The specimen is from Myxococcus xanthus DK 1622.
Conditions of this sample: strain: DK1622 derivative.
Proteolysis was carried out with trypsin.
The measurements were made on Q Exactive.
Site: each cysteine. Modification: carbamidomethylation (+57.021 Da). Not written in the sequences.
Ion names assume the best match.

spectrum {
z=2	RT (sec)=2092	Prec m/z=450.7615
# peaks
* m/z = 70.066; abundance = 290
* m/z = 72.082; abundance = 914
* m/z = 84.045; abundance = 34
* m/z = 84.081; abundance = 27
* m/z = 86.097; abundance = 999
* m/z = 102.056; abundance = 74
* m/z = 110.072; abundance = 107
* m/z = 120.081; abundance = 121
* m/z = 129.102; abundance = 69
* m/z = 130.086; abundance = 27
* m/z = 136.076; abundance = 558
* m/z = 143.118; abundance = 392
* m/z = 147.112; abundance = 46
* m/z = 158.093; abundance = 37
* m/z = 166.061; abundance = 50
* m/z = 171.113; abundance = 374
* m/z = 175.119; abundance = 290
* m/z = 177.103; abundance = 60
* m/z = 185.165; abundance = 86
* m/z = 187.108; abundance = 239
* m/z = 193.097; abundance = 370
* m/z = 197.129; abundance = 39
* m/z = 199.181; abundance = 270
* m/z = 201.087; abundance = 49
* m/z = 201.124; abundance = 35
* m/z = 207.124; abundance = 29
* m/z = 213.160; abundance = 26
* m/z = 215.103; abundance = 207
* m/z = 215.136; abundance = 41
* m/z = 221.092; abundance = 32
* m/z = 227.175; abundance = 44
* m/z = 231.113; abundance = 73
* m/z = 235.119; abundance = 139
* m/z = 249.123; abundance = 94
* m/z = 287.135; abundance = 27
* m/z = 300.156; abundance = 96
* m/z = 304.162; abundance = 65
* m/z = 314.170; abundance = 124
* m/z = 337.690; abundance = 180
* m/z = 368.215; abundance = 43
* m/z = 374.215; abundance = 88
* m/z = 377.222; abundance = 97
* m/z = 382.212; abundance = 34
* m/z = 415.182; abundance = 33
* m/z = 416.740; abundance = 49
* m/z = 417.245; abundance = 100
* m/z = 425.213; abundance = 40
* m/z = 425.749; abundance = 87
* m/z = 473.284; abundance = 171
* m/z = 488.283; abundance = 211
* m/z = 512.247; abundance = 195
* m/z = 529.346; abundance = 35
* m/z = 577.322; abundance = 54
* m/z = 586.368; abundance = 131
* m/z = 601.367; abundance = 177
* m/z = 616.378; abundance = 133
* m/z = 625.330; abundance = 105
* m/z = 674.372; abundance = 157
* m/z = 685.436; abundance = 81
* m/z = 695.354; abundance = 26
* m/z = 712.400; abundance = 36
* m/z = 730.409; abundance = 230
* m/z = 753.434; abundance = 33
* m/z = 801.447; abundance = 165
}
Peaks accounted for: immonium V 72.082, immonium E-H2O 84.045, immonium L/I 86.097, immonium E 102.056, a2 143.118, y1-NH3 158.093, b2 171.113, y1 175.119, int AE 201.087, y2-NH3 287.135, b3 300.156, y2 304.162, y3 417.245, y4 488.283, y5 601.367, y6-H2O 712.400, y6 730.409, y7 801.447
Match: VAELALER
Estimated probability: 99%
Other candidates: none close
PTMs: none
Error: +0.9 ppm
Backbone bonds with an ion: 7 of 7
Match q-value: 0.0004
Taxon: Myxococcus xanthus
Order taken from the database: none
Probable second peptide in the scan: DVVIVGAAR/2 at m/z 450.27, with b2 215.103, b3 314.170, y4 374.215, y5 473.284, y6 586.368, y7 685.436